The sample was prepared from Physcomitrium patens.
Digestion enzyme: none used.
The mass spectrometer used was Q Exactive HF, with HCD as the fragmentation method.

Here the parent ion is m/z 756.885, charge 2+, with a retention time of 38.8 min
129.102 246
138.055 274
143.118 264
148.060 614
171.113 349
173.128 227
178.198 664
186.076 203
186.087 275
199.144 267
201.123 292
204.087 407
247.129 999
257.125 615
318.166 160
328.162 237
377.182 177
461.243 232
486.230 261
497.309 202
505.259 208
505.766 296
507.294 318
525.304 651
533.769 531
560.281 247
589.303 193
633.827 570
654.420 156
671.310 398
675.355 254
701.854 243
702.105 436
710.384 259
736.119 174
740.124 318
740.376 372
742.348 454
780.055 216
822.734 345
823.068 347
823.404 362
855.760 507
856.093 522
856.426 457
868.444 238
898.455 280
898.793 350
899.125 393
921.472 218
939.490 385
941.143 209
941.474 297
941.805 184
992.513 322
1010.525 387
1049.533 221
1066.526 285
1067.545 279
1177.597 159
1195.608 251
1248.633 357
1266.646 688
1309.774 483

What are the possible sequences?
SIGPGIGQGTAAGQAVE
Chance of being right: 99%

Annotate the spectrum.
247.129 [y2], 1266.646 [b15], 525.304 [b6], 257.125 [internal AGQ], 148.060 [y1], 1010.525 [b12], 939.490 [b11], 1248.633 [b15-H2O], 992.513 [b12-H2O], 507.294 [b6-H2O], 201.123 [b2], 1067.545 [b13], 710.384 [b8], 1195.608 [b14], 868.444 [b10], 328.162 [internal AAGQ], 173.128 [a2], 1049.533 [b13-H2O], 921.472 [b11-H2O], 497.309 [a6], 318.166 [y3], 1177.597 [b14-H2O]

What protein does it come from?
ATP synthase subunit c, chloroplastic (atpH, Q6YXK1), residues 21 to 37.

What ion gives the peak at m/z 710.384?
The signal at m/z 710.384 corresponds to b8, namely the first 8 residues (SIGPGIGQ), charge 1+.

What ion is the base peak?
Ion y2 is the peak at m/z 247.129: the last 2 residues (VE), charge 1+.

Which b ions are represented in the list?
b2, b6, b8, b10, b11, b12, b13, b14 and b15.